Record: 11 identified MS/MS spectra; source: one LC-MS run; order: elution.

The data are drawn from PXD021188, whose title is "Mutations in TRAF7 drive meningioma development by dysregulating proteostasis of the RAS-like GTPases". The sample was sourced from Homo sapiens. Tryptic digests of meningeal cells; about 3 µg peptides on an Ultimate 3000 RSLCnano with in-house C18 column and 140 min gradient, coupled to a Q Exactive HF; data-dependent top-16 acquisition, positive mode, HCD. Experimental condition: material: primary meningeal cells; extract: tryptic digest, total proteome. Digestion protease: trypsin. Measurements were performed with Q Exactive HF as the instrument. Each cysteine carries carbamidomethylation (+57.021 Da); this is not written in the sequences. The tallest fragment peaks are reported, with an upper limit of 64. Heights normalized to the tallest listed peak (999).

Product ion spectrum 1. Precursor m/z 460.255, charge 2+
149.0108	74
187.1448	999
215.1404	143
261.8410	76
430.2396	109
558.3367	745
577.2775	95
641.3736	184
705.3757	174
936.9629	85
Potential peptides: {"TIM(+15.99)PGTRK": "90%"}
Share of listed intensity explained: 84%
Peak identities: 558.34 -> y5, 705.38 -> y6, 215.14 -> b2, 641.37 -> y6-64, 187.14 -> a2

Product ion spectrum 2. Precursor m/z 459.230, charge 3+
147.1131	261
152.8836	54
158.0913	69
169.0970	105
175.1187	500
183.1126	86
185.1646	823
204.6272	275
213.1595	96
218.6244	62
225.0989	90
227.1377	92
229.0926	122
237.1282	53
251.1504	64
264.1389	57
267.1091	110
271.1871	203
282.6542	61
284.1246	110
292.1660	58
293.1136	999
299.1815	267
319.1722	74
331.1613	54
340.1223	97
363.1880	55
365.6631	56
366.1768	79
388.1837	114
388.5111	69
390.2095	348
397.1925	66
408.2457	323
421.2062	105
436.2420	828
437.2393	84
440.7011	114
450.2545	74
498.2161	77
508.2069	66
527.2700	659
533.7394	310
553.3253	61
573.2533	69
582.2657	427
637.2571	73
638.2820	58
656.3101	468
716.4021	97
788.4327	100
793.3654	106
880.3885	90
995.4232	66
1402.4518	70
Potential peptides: {"VLPADSHEHASGR": "99%"}
Share of listed intensity explained: 52%
Peak identities: 175.12 -> y1, 319.17 -> y3, 390.21 -> y4, 527.27 -> y5, 264.14 -> y5^2, 656.31 -> y6, 793.37 -> y7, 397.19 -> y7^2, 880.39 -> y8, 440.70 -> y8^2, 995.42 -> y9, 498.22 -> y9^2, 533.74 -> y10^2, 582.27 -> y11^2, 388.51 -> y11^3, 213.16 -> b2, 158.09 -> y1-17, 388.18 -> y7-18^2, 573.25 -> y11-18^2, 185.16 -> a2, 169.10 -> internal PA, 225.10 -> internal SH, 267.11 -> internal HE, 284.12 -> internal PAD, 340.12 -> internal DSH, 637.26 -> internal PADSHE

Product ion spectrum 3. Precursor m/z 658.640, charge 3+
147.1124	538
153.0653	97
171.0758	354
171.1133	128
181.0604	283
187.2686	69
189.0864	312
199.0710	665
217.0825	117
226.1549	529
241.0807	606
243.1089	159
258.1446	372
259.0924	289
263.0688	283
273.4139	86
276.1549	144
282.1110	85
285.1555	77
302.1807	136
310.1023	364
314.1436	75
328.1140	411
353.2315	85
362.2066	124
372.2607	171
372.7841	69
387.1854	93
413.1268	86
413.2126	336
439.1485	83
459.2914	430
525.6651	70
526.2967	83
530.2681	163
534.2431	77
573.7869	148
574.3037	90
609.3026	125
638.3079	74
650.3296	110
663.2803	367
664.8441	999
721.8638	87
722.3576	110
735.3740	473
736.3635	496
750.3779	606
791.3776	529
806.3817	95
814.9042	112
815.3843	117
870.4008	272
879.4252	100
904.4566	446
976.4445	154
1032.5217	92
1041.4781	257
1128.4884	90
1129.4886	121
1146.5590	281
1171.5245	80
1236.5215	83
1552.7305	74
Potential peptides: {"ESEEGNPVRGSEEDSPKK": "99%"}
Share of listed intensity explained: 36%
Peak identities: 147.11 -> y1, 372.26 -> y3, 459.29 -> y4, 976.44 -> y9, 664.84 -> y12^2, 721.86 -> y13^2, 750.38 -> y14^2, 814.90 -> y15^2, 879.43 -> y16^2, 217.08 -> b2, 815.38 -> y7-17, 806.38 -> y15-17^2, 870.40 -> y16-18^2, 199.07 -> b2-18, 328.11 -> b3-18, 189.09 -> a2, 353.23 -> internal PVR
Probably mixed in: VANQIKEEEEK (2+), giving 171.11 -> b2, 276.15 -> y2, 285.16 -> b3, 413.21 -> b4, 526.30 -> b5, 534.24 -> y4, 663.28 -> y5, 791.38 -> y6, 904.46 -> y7, 1032.52 -> y8, 1146.56 -> y9

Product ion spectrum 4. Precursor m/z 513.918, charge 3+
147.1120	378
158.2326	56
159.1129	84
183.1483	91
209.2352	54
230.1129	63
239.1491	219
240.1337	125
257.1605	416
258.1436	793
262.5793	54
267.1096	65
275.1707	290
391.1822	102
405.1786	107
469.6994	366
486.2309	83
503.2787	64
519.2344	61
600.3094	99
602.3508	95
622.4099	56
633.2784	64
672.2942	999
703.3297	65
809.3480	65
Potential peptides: {"RAEEADHEVLDQK": "99%"}
Share of listed intensity explained: 77%
Peak identities: 147.11 -> y1, 275.17 -> y2, 503.28 -> y4, 602.35 -> y5, 486.23 -> b4, 672.29 -> b6, 809.35 -> b7, 405.18 -> b7^2, 469.70 -> b8^2, 519.23 -> b9^2, 257.16 -> y2-18, 258.14 -> y2-17, 267.11 -> internal HE

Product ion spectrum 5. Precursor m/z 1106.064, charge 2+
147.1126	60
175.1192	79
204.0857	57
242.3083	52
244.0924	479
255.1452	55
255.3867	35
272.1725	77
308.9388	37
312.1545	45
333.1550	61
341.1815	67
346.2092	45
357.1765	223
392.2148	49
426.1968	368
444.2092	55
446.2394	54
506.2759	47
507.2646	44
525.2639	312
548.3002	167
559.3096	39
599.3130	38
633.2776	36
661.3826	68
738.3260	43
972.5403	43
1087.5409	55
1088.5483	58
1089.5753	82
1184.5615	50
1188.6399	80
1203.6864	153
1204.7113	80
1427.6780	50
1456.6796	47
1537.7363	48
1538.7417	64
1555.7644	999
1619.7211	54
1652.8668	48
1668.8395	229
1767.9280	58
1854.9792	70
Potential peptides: {"DQISVLPNEQDLVREEAQK": "90%"}
Share of listed intensity explained: 62%
Peak identities: 147.11 -> y1, 346.21 -> y3, 972.54 -> y8, 1555.76 -> y13, 1668.84 -> y14, 1767.93 -> y15, 1854.98 -> y16, 244.09 -> b2, 357.18 -> b3, 444.21 -> b4, 599.31 -> y10-18^2, 1537.74 -> y13-18, 1538.74 -> y13-17, 426.20 -> b4-18, 525.26 -> b5-18

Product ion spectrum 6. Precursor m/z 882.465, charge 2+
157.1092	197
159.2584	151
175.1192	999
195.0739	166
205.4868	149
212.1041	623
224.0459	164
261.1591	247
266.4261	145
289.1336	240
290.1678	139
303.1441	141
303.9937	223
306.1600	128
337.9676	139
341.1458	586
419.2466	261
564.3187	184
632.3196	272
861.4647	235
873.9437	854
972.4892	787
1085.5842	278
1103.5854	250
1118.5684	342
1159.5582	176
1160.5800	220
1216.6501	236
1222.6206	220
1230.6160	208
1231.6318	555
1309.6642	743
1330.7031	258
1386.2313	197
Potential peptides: {"RYNVLGAETVLNQMR": "99%"}
Share of listed intensity explained: 51%
Peak identities: 175.12 -> y1, 306.16 -> y2, 861.46 -> y7, 1118.57 -> y10, 1231.63 -> y11, 1103.59 -> b10, 1216.65 -> b11, 1330.70 -> b12, 157.11 -> y1-18, 289.13 -> y2-17, 972.49 -> y8-18, 303.14 -> b2-17, 1085.58 -> b10-18, 873.94 -> parent-17^2

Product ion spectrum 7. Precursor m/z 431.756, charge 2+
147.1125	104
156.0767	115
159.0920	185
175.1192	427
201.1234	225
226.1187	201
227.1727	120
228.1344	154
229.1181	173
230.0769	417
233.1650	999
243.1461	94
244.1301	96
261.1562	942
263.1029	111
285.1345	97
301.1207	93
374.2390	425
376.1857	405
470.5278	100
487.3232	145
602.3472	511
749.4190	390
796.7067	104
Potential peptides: {"LFDLLNK": "99%"}
Share of listed intensity explained: 74%
Peak identities: 147.11 -> y1, 374.24 -> y3, 487.32 -> y4, 749.42 -> y6, 261.16 -> b2, 376.19 -> b3, 602.35 -> b5, 244.13 -> y2-17, 243.15 -> b2-18, 233.17 -> a2, 201.12 -> internal DL-28, 227.17 -> internal LL, 228.13 -> internal LN, 229.12 -> internal DL, 263.10 -> internal FD

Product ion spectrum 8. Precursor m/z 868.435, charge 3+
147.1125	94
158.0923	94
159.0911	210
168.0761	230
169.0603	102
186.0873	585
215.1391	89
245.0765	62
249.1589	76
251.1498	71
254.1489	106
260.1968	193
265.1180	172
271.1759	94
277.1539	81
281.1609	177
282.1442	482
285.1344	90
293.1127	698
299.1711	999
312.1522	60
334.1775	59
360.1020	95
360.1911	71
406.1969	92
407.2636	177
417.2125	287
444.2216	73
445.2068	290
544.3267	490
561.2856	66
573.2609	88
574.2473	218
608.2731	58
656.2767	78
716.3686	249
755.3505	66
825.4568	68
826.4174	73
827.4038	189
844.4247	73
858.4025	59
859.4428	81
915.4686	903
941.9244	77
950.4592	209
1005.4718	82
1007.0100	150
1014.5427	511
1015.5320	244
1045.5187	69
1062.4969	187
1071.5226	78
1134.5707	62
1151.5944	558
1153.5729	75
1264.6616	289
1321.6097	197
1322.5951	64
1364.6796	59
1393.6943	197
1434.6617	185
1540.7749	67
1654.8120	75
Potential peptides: {"QGLYELSASNFELHVAQGDHFIK": "99%"}
Share of listed intensity explained: 80%
Peak identities: 147.11 -> y1, 260.20 -> y2, 407.26 -> y3, 544.33 -> y4, 716.37 -> y6, 844.42 -> y7, 915.47 -> y8, 1014.54 -> y9, 1151.59 -> y10, 1264.66 -> y11, 1540.77 -> y13, 1654.81 -> y14, 950.46 -> y17^2, 1007.01 -> y18^2, 1071.52 -> y19^2, 186.09 -> b2, 299.17 -> b3, 826.42 -> y7-18, 827.40 -> y7-17, 1134.57 -> y10-17, 168.08 -> b2-18, 169.06 -> b2-17, 281.16 -> b3-18, 282.14 -> b3-17, 444.22 -> b4-18, 445.21 -> b4-17, 573.26 -> b5-18, 574.25 -> b5-17, 1321.61 -> b12-18, 1322.60 -> b12-17, 1434.66 -> b13-18, 158.09 -> a2, 271.18 -> a3, 249.16 -> internal LY-28, 251.15 -> internal LH, 265.12 -> internal YE-28, 277.15 -> internal LY, 285.13 -> internal HF, 293.11 -> internal YE, 334.18 -> internal GLY, 406.20 -> internal LYE

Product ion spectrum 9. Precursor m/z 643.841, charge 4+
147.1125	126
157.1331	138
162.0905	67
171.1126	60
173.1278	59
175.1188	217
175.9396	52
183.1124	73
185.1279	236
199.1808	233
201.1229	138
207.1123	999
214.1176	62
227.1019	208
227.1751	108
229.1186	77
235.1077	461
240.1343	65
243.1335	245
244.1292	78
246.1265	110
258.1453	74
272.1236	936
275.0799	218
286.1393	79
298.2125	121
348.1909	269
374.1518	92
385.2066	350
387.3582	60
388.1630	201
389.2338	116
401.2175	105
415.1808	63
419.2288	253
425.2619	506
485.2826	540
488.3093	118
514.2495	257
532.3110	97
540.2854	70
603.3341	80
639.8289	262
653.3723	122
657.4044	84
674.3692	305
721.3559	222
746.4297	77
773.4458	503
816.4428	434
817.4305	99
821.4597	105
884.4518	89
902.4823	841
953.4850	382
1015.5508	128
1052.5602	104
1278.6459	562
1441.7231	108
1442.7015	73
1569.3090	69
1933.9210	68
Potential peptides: {"SFLALLVNCLYPEVHYLDHIR": "99%"}
Share of listed intensity explained: 42%
Peak identities: 175.12 -> y1, 425.26 -> y3, 540.29 -> y4, 653.37 -> y5, 816.44 -> y6, 953.49 -> y7, 1052.56 -> y8, 1278.65 -> y10, 639.83 -> y10^2, 1441.72 -> y11, 721.36 -> y11^2, 235.11 -> b2, 348.19 -> b3, 419.23 -> b4, 532.31 -> b5, 401.22 -> b4-18, 207.11 -> a2, 298.21 -> internal LAL, 388.16 -> internal NCL

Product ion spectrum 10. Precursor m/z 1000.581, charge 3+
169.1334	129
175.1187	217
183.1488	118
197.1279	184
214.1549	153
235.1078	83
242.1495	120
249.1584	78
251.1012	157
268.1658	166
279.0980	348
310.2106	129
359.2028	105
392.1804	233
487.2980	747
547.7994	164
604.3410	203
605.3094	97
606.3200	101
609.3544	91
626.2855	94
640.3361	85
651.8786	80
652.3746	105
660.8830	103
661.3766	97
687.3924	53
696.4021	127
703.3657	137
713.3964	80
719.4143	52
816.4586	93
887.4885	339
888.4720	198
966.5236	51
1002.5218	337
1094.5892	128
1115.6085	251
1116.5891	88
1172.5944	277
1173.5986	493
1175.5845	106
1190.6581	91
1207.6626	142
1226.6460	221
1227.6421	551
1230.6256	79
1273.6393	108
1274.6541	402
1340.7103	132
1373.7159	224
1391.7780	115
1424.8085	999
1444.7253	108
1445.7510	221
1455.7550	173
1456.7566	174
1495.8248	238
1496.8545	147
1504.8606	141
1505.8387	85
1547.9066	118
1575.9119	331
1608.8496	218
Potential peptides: {"QIGSVIRNPEILAIAPVLLDALTDPSRK": "90%"}
Share of listed intensity explained: 49%
Peak identities: 487.30 -> y4, 703.37 -> y6, 816.46 -> y7, 887.49 -> y8, 1002.52 -> y9, 1115.61 -> y10, 1424.81 -> y13, 1495.82 -> y14, 242.15 -> b2, 1094.59 -> b10, 547.80 -> b10^2, 1207.66 -> b11, 604.34 -> b11^2, 660.88 -> b12^2, 1391.78 -> b13, 696.40 -> b13^2, 1504.86 -> b14, 1575.91 -> b15, 1190.66 -> b11-17, 651.88 -> b12-18^2, 652.37 -> b12-17^2, 687.39 -> b13-18^2, 214.15 -> a2, 169.13 -> internal PV-28, 197.13 -> internal PV, 268.17 -> internal APV, 310.21 -> internal PVL, 609.35 -> internal PVLLDA

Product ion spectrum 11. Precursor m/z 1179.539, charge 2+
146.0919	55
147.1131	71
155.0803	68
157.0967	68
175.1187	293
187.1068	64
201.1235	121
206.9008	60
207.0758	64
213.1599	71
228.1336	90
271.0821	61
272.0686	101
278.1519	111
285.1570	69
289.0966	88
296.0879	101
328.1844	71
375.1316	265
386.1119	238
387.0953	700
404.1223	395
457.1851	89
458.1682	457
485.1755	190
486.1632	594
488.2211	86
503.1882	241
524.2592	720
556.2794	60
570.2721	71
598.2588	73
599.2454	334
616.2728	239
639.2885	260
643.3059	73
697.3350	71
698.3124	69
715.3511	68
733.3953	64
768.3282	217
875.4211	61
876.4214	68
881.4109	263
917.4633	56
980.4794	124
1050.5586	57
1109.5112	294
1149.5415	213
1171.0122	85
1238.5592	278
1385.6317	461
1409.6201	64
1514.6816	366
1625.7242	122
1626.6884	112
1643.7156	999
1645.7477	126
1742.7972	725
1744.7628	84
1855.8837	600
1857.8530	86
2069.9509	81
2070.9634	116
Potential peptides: {"QCDVLVEEFEEVIEDWYR": "99%"}
Share of listed intensity explained: 79%
Peak identities: 175.12 -> y1, 524.26 -> y3, 639.29 -> y4, 768.33 -> y5, 881.41 -> y6, 980.48 -> y7, 1109.51 -> y8, 1238.56 -> y9, 1385.63 -> y10, 1514.68 -> y11, 1643.72 -> y12, 1742.80 -> y13, 1855.88 -> y14, 2069.95 -> y16, 289.10 -> b2, 404.12 -> b3, 503.19 -> b4, 616.27 -> b5, 715.35 -> b6, 1625.72 -> y12-18, 1626.69 -> y12-17, 271.08 -> b2-18, 272.07 -> b2-17, 386.11 -> b3-18, 387.10 -> b3-17, 485.18 -> b4-18, 486.16 -> b4-17, 598.26 -> b5-18, 599.25 -> b5-17, 697.34 -> b6-18, 698.31 -> b6-17, 1171.01 -> parent-17^2, 213.16 -> internal VL, 328.18 -> internal DVL, 375.13 -> internal CDV, 2070.96 -> y16+i